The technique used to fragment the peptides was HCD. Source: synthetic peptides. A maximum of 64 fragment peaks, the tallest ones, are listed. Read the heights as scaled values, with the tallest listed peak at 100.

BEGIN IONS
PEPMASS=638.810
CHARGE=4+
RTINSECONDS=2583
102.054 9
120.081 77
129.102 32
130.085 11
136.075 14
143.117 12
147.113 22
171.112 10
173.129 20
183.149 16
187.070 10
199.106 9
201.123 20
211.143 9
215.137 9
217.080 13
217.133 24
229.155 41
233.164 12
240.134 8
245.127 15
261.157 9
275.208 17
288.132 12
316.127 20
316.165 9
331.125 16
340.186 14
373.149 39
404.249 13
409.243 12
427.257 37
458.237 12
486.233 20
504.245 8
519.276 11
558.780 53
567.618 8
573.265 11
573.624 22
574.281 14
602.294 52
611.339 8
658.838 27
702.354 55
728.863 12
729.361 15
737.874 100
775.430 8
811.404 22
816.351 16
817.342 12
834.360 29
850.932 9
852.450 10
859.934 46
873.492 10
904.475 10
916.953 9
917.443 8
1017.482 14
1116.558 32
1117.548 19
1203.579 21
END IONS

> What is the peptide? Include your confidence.
- EGFGLSENPFASLSPDEQKDEKK (prob. 99%)

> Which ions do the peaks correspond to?
y13²⁺ (737.87) | imm(F) (120.08) | y12²⁺ (702.35) | y9²⁺ (558.78) | y10²⁺ (602.29) | y15²⁺ (859.93) | b4-H2O (373.15) | y1-H2O (129.10) | y9 (1116.56) | b8 (834.36) | y11²⁺ (658.84) | int. PF-CO (217.13) | y14²⁺ (811.40) | y1 (147.11) | y15³⁺ (573.62) | y10 (1203.58) | b3-H2O (316.13) | b5-H2O (486.23) | int. LS-CO (173.13) | int. LS (201.12) | y2 (275.21) | int. SEN (331.13) | b8-H2O (816.35) | y13-NH3²⁺ (729.36) | int. PF (245.13) | b19²⁺ (1017.48) | y3 (404.25) | int. SE (217.08) | int. GL-CO (143.12) | y13-H2O²⁺ (728.86) | b8-NH3 (817.34) | b6-H2O (573.27) | y1-NH3 (130.09) | y4 (519.28) | int. GL (171.11) | y7 (904.48) | b2 (187.07) | y15-H2O²⁺ (850.93) | a1 (102.05) | y16²⁺ (916.95) | int. PFA (316.17) | b5 (504.25) | y6 (775.43)

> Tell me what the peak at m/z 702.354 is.
Peak at m/z 702.354, assigned y12²⁺: the last 12 residues (SLSPDEQKDEKK), charge 2+.

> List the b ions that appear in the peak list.
b2, b5, b8 and b19.

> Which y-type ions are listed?
y1, y2, y3, y4, y6, y7, y9, y10, y11, y12, y13, y14, y15 and y16.

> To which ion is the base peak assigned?
That's y13²⁺ at m/z 737.874, in other words the last 13 residues (ASLSPDEQKDEKK), charge 2+.